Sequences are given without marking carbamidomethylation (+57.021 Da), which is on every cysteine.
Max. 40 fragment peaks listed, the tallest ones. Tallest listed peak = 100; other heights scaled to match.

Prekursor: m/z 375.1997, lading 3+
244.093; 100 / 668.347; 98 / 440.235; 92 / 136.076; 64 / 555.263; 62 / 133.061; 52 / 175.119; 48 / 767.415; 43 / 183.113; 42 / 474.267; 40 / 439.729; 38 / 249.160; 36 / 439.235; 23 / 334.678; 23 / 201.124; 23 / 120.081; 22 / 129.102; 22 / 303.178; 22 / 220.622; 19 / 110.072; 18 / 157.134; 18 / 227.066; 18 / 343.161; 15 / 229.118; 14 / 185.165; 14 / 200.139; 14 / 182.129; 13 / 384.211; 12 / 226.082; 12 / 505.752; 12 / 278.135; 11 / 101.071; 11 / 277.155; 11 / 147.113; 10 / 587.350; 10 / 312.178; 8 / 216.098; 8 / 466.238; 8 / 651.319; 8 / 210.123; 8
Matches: {"LDQVLDHQR": "confident, 99%"}
Modifications: none; Molecular formula: C47H78N16O16; Explained intensity: 63%; Backbone bonds with an ion: 8 of 8; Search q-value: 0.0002; Protein match: Large ribosomal subunit protein uL22B (RPL17B, P46990); Neutral mass: 1122.577 Da; Cleavage: one end was not made by the enzyme; Order not fixed by the main ion series: none
Ions assigned: y1+ 175.119 | y2+ 303.178 | y3+ 440.235 | y3++ 220.622 | y4+ 555.263 | y4++ 278.135 | y5+ 668.347 | y5++ 334.678 | y6+ 767.415 | y6++ 384.211 | y8++ 505.752 | b2+ 229.118 | y5-NH3+ 651.319 | y7-H2O++ 439.235 | y7-NH3++ 439.729 | b8-H2O++ 466.238 | a2+ 201.124 | internal DQ-CO 216.098 | internal DQ 244.093 | internal DQV 343.161 | imm. Q 101.071 | imm. H 110.072

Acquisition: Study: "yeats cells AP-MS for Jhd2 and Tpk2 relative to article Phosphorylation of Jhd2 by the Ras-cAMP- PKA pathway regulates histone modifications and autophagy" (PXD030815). Sample from Saccharomyces cerevisiae. Recorded for this sample: material: affinity-purified protein complexes from cell lysate; medium: YPD rich medium; time: grown to OD600 1.0; extract: anti-FLAG or IgG bead affinity purification, on-bead trypsin digest. The digest was prepared with trypsin. Fragment spectra were generated by HCD and measured on Q Exactive HF.